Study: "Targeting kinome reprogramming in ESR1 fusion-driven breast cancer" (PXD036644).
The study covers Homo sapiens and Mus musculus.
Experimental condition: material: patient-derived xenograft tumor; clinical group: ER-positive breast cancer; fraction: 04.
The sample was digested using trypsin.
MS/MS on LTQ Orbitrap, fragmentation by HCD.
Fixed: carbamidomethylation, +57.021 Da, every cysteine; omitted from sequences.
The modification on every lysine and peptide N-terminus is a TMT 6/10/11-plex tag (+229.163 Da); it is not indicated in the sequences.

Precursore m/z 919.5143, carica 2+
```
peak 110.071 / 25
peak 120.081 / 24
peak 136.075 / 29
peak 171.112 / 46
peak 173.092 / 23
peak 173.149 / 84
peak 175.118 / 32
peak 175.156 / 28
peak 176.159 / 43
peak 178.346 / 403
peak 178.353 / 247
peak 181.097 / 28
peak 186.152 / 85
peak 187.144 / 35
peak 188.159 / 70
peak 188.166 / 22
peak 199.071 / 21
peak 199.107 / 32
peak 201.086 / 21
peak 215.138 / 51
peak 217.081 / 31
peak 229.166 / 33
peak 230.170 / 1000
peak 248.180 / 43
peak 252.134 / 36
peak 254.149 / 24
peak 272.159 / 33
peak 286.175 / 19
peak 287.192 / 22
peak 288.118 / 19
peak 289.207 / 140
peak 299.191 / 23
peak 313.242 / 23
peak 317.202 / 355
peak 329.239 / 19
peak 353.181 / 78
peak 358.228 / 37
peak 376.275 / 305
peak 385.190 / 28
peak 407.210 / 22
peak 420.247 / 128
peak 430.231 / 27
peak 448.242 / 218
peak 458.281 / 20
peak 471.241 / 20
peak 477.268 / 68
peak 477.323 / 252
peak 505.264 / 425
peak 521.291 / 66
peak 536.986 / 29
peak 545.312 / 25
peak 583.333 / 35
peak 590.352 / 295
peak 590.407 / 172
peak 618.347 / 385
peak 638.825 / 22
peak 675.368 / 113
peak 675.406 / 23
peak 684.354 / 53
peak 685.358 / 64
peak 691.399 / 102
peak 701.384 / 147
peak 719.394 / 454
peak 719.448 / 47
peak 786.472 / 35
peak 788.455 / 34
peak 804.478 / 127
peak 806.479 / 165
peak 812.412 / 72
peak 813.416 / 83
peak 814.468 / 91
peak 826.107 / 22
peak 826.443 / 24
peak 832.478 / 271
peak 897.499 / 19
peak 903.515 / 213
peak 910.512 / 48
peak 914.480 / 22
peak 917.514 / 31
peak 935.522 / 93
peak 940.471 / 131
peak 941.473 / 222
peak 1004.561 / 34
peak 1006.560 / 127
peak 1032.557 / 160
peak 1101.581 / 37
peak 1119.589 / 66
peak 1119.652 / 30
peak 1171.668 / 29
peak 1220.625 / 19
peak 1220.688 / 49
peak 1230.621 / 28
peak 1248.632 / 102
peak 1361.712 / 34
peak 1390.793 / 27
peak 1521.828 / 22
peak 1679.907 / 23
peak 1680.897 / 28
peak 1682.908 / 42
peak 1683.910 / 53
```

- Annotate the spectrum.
  171.112: GL internal | 173.092: AE-CO internal | 187.144: LT-CO internal | 199.071: ES-H2O internal | 201.086: AE internal | 215.138: LT internal | 217.081: ES internal | 230.170: intact tag | 254.149: GLT-H2O internal | 272.159: GLT internal | 286.175: TLA internal | 288.118: AES internal | 289.207: a1 | 317.202: b1 | 376.275: y1 | 420.247: a2 | 430.231: b2-H2O | 448.242: b2 | 477.268: a3 | 477.323: y2 | 505.264: b3 | 590.352: a4 | 590.407: y3 | 618.347: b4 | 691.399: a5 | 701.384: b5-H2O | 719.394: b5 | 719.448: y4 | 804.478: a6 | 806.479: y5 | 814.468: b6-H2O | 832.478: b6 | 903.515: b7 | 910.512: precursor-H2O++ | 917.514: y6-H2O | 935.522: y6 | 1004.561: a8 | 1006.560: y7 | 1032.557: b8 | 1101.581: b9-H2O | 1119.589: b9 | 1119.652: y8 | 1220.688: y9 | 1230.621: b10-H2O | 1248.632: b10 | 1361.712: b11 | 1390.793: y11 | 1521.828: y12

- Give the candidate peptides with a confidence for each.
  SMGLTLAESELTK - 0.90

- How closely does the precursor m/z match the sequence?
  By calculation the m/z is 919.5209, which means an error of -7.2 ppm.